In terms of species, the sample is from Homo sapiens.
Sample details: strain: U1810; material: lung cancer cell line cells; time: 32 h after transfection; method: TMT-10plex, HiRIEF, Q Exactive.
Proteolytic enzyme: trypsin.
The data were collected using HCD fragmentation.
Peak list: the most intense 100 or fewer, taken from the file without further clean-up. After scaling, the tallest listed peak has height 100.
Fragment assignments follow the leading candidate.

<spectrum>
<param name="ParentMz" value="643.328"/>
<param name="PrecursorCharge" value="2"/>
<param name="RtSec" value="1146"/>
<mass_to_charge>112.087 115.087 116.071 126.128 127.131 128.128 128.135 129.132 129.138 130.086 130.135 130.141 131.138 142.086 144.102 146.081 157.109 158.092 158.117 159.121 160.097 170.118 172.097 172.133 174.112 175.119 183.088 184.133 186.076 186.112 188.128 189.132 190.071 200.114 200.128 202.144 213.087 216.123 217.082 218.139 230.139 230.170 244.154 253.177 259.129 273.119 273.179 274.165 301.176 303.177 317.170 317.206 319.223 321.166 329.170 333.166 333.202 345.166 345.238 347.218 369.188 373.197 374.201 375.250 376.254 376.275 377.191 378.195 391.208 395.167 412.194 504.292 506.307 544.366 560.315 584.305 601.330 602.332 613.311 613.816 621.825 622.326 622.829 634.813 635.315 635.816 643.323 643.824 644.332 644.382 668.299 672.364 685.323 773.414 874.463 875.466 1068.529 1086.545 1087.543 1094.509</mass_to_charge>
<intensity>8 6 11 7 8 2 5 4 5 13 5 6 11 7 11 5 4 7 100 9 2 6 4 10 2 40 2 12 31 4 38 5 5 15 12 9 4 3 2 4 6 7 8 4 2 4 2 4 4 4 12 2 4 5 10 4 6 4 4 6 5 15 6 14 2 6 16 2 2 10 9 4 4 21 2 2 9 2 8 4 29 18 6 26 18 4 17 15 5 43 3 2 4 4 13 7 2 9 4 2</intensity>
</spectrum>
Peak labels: 175.119 is y1, 634.813 is precursor-NH3^2, 635.315 is precursor-NH3^2 M+1, 200.114 is b1, 874.463 is y8, 395.167 is b3-NH3, 412.194 is b3, 601.330 is y5, 1086.545 is y10, 112.087 is imm(R-NH3), 158.092 is y1-NH3, 875.466 is y8 M+1, 773.414 is y7, 1087.543 is y10 M+1, 635.816 is precursor-NH3^2 M+2, 157.109 is y1-H2O, 685.323 is b6, 273.119 is y2-NH3, 668.299 is b6-NH3, 1094.509 is b10-NH3, 1068.529 is y10-H2O, 672.364 is y6, 584.305 is y5-NH3, 602.332 is y5 M+1
Candidates:
  (carb)-RPDTTAPLTDR	99%
PTMs: carbamylation on the N-terminus | Chemical formula: C52H88N18O20 | Monoisotopic mass: 1284.6422 Da | Cleavages seen: 6 of 10 | Organism: Homo sapiens | Order taken from the database: P2-D3, P7-D10